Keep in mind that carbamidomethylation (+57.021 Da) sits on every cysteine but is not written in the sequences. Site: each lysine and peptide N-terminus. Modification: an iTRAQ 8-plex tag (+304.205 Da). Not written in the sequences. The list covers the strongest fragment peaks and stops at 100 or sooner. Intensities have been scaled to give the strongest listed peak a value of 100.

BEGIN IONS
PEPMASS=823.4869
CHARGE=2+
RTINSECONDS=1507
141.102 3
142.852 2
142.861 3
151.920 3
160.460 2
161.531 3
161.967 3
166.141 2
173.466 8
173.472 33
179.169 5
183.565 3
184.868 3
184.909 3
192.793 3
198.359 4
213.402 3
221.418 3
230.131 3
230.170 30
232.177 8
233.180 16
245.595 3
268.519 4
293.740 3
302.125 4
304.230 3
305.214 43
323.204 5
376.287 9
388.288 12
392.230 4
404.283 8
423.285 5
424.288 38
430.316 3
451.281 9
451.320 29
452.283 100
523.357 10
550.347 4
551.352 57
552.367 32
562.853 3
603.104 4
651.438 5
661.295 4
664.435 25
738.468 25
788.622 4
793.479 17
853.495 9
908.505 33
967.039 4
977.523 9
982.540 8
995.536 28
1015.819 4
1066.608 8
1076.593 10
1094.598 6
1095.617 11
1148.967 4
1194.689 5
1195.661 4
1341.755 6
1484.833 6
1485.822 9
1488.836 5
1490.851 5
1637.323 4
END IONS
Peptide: FVLEDSVTK
Probability: 0.99
Runners-up: none found
Chemical formula: C61[13C]14H124N16[15N]2O22; Theoretical neutral mass: 1644.9548 Da; Bonds covered: 8 of 8; From protein: Ribosome assembly protein SQT1 (SQT1, P35184); Location: 349-357; Order not fixed by the main ion series: none
Fragment assignments: 452.283 -> b1 | 551.352 -> b2 | 305.214 -> intact tag | 424.288 -> a1 | 908.505 -> b5 | 552.367 -> y2 | 451.320 -> y1 | 995.536 -> b6 | 738.468 -> y4 | 664.435 -> b3 | 793.479 -> b4 | 1095.617 -> y7 | 1076.593 -> b7-H2O | 523.357 -> a2 | 853.495 -> y5 | 977.523 -> b6-H2O | 982.540 -> y6 | 1066.608 -> a7 | 1094.598 -> b7 | 651.438 -> y3 | 1194.689 -> y8 | 1195.661 -> b8

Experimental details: Source species: Saccharomyces cerevisiae. The sample was digested using trypsin. The method of fragmentation was HCD.